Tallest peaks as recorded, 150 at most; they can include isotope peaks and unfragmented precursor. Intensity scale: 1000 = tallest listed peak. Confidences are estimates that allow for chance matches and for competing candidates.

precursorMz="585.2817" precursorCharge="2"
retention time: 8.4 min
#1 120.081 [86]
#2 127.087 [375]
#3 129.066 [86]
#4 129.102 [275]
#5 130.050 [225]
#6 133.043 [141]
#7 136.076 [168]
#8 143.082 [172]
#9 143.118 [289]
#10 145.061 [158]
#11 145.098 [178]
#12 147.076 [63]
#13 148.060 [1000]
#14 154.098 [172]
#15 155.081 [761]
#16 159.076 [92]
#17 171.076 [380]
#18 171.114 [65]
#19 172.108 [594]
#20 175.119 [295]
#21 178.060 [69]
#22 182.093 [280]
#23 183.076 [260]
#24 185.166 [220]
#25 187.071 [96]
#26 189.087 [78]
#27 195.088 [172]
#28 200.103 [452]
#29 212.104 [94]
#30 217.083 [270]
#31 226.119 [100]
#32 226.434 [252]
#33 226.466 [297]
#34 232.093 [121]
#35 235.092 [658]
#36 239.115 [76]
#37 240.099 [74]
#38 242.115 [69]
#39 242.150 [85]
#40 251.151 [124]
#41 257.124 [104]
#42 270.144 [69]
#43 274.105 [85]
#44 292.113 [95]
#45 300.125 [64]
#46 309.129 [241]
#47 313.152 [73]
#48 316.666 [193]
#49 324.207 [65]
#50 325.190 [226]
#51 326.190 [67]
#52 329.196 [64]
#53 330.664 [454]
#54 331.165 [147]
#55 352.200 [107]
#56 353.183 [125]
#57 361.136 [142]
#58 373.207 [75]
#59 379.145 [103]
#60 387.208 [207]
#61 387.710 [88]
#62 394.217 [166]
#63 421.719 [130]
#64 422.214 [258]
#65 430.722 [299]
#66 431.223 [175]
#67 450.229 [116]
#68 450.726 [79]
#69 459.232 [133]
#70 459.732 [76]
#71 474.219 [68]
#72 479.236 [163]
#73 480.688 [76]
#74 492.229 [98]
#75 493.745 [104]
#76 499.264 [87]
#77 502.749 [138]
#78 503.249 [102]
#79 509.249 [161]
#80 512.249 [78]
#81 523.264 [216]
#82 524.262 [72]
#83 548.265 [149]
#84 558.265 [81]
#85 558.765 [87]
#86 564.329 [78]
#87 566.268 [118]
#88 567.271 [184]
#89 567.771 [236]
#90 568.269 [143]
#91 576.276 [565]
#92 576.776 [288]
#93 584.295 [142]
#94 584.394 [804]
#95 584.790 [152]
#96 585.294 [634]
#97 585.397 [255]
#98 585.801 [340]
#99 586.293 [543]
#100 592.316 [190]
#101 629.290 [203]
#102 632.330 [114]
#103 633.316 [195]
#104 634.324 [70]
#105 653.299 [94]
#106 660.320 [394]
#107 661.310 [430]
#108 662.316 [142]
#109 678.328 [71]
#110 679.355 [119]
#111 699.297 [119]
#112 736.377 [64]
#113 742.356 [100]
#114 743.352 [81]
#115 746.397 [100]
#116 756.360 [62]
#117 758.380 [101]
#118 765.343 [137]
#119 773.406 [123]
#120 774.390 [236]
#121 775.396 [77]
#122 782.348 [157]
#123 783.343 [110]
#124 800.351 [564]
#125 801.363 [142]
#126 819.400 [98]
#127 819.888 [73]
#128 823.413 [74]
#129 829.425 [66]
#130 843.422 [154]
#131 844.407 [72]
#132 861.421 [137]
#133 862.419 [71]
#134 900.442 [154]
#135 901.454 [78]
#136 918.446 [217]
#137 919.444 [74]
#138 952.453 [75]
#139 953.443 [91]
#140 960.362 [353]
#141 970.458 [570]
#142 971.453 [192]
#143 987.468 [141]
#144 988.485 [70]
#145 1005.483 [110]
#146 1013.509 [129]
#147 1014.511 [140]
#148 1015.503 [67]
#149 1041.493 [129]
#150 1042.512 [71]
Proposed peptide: QAGLGNHLSGSE - 99%
Modified residues: none
Molecular formula: C47H76N16O19
Explained intensity: 48%
Bond coverage: 10 of 11
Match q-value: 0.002
Neutral mass: 1168.549 Da
Termini: one end was not made by the enzyme
Residues the ladder does not order: G5-N6
Assigned peaks: 148.060: y1, 235.092: y2, 172.108: a2, 970.458: y10, 576.276: precursor-18^2, 800.351: y8, 330.664: b7-18^2, 200.103: b2, 661.310: b7-17, 660.320: b7-18, 430.722: b9-18^2, 143.118: int GL-28, 576.776: precursor-18^2 isotope, 182.093: b2-18, 217.083: y2-18, 183.076: b2-17, 422.214: int LGNH, 309.129: int GNH, 774.390: b8-17, 130.050: y1-18, 918.446: b10-17, 523.264: b6-18, 387.208: b8-18^2, 629.290: y6, 971.453: y10 isotope, 431.223: b9-18^2 isotope, 145.061: int SG, 782.348: y8-18, 331.165: b7-18^2 isotope, 662.316: b7-17 isotope, 361.136: y4-18, 502.749: b11-18^2, 861.421: b9-17, 459.232: b10-18^2, 1041.493: y11, 353.183: b4-17, 251.151: int HL, 773.406: b8-18, 232.093: int SGS, 1005.483: b11-17, 352.200: b4-18, 257.124: b3, 379.145: y4, 503.249: b11-18^2 isotope, 492.229: y5, 292.113: y3, 387.710: b8-18^2 isotope, 129.066: int AG, 274.105: y3-18, 242.150: int AGL, 512.249: y11-18^2, 775.396: b8-17 isotope, 239.115: b3-18, 459.732: b10-18^2 isotope, 952.453: y10-18, 240.099: b3-17, 919.444: b10-17 isotope, 862.419: b9-17 isotope, 678.328: b7, 474.219: y5-18, 171.114: int GL

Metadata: The sample was sourced from Homo sapiens. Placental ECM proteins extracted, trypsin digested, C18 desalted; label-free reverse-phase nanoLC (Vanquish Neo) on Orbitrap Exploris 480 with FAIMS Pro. Sample details: material: decellularized placental extracellular matrix. Proteins were subjected to digestion with trypsin. The mass spectrometer used for acquisition was Orbitrap Exploris 480.